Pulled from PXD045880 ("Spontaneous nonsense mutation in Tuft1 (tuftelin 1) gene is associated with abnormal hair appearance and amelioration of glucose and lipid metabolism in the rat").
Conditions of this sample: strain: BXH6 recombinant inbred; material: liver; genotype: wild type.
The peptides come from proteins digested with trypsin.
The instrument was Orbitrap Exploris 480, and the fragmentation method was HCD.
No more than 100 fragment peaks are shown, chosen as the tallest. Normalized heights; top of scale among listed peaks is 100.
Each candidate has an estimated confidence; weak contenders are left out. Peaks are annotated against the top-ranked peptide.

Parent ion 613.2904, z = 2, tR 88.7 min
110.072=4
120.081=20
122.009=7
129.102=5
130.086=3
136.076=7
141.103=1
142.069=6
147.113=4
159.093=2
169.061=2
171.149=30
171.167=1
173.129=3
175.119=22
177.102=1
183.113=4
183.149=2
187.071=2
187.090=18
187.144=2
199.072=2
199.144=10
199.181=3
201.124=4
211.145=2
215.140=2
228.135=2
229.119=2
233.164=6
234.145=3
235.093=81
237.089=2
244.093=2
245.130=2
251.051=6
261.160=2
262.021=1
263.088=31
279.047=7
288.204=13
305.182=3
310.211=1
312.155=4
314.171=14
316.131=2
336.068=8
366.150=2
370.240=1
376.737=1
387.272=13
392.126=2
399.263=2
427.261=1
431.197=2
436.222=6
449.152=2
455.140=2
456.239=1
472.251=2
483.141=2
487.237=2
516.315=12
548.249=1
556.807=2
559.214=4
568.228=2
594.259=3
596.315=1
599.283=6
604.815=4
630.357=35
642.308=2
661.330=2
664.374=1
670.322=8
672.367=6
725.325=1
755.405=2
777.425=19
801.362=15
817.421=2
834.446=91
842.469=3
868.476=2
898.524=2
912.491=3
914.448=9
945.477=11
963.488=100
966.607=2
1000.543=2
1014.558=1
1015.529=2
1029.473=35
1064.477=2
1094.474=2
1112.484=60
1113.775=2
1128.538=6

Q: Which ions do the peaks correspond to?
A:
- imm(F), 120.081
- int. EG-H2O, 169.061
- y1, 175.119
- int. EG, 187.071
- int. EV-CO, 201.124
- int. EV, 229.119
- a2, 235.093
- int. NE, 244.093
- int. C[Methylthio]E-CO, 251.051
- b2, 263.088
- int. C[Methylthio]E, 279.047
- y2, 288.204
- int. C[Methylthio]EG, 336.068
- y3, 387.272
- b3, 392.126
- b4, 449.152
- y4, 516.315
- y5, 630.357
- y6, 777.425
- y7-NH3, 817.421
- y7, 834.446
- y8-H2O, 945.477
- y8, 963.488
- y9-H2O, 1094.474
- y9, 1112.484

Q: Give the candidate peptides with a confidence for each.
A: LC[Methylthio]EGFNEVLR
Estimated confidence: high

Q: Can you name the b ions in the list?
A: b2, b3 and b4.

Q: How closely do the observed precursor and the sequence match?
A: m/z (calc) = 613.2888; error = +2.6 ppm.